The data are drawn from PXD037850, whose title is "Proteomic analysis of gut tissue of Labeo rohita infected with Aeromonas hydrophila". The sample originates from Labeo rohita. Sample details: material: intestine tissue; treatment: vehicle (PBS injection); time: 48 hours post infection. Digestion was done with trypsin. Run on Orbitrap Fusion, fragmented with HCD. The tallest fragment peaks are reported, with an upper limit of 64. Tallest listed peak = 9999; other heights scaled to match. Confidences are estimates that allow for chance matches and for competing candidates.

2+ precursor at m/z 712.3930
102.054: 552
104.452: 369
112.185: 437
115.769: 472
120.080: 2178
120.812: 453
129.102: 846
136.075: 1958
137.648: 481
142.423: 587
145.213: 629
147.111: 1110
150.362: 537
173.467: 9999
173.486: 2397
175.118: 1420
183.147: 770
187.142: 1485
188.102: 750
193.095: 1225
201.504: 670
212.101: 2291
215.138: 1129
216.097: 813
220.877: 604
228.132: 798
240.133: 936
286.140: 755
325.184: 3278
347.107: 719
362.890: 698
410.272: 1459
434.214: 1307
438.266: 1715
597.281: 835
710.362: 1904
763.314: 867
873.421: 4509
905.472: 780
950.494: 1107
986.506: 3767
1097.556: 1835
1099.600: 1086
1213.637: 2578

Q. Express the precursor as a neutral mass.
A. Subtract 1.00728 from the m/z and multiply the result by 2: 1422.771 Da.

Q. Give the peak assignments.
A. y1 +R (175.118) | y3 +MQ (434.214) | y4 +Y (597.281) | y5 +L (710.362) | y6 +Y (873.421) | y7 +L (986.506) | y8 +L (1099.600) | y9 +N (1213.637) | b3 +LPN (325.184) | b4 +L (438.266) | a2 (183.147) | a4 (410.272) | Imm-Y (136.075)

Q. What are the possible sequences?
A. LPNLLYLYMQR
How sure: almost certain, 99%
Next best: none in contention